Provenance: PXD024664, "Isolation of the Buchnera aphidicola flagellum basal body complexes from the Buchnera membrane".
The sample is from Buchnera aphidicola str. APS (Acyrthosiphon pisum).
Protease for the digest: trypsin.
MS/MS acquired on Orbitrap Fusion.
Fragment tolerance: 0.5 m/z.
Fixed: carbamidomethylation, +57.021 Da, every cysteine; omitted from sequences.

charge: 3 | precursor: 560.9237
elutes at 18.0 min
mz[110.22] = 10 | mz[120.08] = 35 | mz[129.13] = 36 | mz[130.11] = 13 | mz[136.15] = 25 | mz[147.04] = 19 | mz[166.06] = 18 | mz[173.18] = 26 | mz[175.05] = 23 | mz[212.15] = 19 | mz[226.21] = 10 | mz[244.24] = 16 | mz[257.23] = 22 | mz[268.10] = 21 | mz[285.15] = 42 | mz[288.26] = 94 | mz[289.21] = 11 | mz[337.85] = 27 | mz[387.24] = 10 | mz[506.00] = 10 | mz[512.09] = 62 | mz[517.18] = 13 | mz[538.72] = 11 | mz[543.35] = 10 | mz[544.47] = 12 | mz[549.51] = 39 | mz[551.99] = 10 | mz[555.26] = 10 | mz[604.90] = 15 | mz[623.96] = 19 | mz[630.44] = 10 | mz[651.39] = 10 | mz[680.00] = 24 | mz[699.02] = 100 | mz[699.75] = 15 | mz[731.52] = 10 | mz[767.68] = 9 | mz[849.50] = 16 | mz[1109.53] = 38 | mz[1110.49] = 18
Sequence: FHGMYQQDDRDLR
Confidence: 99%
Calculated monoisotopic mass: 1679.7474 Da; From protein: Sulfite reductase [NADPH] hemoprotein beta-component (cysI, P57502); Residues: 53-65; Neutral mass: 1679.749 Da
Fragment annotation: Imm-H at 110.22; Imm-F at 120.08; Imm-Y at 136.15; y_1+ at 175.05; a_2+ at 257.23; b_2+ at 285.15; y_2+ at 288.26; y_5++ at 337.85; y_12+++ at 512.09; prec-H2O+++ at 555.26; y_9++ at 604.90; y_11++ at 699.02; y_12++ at 767.68